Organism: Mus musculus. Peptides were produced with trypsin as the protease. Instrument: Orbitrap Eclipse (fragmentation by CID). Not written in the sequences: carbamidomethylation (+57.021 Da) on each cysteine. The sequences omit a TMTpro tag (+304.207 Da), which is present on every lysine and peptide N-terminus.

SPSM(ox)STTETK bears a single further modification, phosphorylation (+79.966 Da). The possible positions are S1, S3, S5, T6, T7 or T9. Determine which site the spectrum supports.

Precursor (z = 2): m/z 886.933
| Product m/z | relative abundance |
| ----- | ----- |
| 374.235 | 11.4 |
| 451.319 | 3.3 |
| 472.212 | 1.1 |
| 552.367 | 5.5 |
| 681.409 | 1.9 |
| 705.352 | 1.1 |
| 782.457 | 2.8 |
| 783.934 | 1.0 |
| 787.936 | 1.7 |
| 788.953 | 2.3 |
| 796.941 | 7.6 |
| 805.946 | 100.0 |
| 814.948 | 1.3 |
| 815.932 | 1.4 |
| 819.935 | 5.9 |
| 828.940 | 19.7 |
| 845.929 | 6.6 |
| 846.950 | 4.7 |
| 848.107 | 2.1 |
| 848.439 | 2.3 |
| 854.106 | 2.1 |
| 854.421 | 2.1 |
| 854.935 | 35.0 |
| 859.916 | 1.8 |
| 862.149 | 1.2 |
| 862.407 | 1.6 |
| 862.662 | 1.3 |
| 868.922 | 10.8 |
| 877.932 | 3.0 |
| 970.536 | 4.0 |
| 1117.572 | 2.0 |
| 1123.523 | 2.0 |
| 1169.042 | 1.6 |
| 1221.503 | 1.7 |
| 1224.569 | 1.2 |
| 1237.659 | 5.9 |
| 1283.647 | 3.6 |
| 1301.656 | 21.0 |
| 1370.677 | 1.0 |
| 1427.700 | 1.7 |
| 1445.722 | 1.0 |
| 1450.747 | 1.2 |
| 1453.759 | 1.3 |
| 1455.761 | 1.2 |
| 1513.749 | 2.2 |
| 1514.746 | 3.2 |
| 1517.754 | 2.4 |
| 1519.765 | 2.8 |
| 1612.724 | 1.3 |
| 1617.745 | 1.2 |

Checked against b1 at 472.212 and y9 at 1301.656: S1 fits, no fit for S3. Supporting ion data: y6 at 970.536, y7 at 1117.572 and y9 at 1301.656. Fit: S1, not S5. The ion evidence from y6 at 970.536, y7 at 1117.572 and y9 at 1301.656 matches a modified S1 and not a modification on T6. The site is S1: S(ph)PSM(ox)STTETK.

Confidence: confident
What each peak is: 451.319 y1 | 472.212 b1 | 552.367 y2 | 681.409 y3 | 705.352 b4-H3PO4 | 782.457 y4 | 854.935 prec-CH4SO++ | 877.932 prec-H2O++ | 970.536 y6 | 1117.572 y7 | 1123.523 b8-H3PO4 | 1221.503 b8 | 1224.569 b9-H3PO4 | 1237.659 y9-CH4SO | 1283.647 y9-H2O | 1301.656 y9